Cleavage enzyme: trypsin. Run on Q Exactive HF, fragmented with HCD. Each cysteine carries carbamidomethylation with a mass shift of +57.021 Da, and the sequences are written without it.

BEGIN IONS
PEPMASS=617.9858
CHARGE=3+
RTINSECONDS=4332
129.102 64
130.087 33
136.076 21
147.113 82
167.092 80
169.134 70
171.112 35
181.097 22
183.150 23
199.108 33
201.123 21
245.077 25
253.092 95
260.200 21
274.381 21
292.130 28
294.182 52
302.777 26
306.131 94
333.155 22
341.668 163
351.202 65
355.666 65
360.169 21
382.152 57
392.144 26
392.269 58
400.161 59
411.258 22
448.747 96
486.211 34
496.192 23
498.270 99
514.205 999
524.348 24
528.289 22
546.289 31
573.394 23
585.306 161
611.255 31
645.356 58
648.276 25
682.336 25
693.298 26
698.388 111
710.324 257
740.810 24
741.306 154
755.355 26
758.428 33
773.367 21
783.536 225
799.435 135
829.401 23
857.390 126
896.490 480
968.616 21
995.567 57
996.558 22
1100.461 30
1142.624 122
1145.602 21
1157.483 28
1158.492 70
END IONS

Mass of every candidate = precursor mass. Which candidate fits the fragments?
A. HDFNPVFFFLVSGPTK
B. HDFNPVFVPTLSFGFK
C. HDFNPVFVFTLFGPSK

It's B: HDFNPVFVPTLSFGFK.

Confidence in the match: 99%
Peak identities:
ion	m/z
y1-H2O	129.102
y1-NH3	130.087
y1	147.113
PT-CO internal	171.112
PT-H2O internal	181.097
PT internal	199.108
LS internal	201.123
b2	253.092
SFG internal	292.130
y2	294.182
b5^2	306.131
y3	351.202
b6^2	355.666
b3-H2O	382.152
b3	400.161
VPTL internal	411.258
y8^2	448.747
a4	486.211
b4-H2O	496.192
y4	498.270
b4	514.205
PTLSF internal	546.289
y5	585.306
b5	611.255
b6-NH3	693.298
y6	698.388
b6	710.324
y7	799.435
a7	829.401
b7	857.390
y8	896.490
y9	995.567
y10	1142.624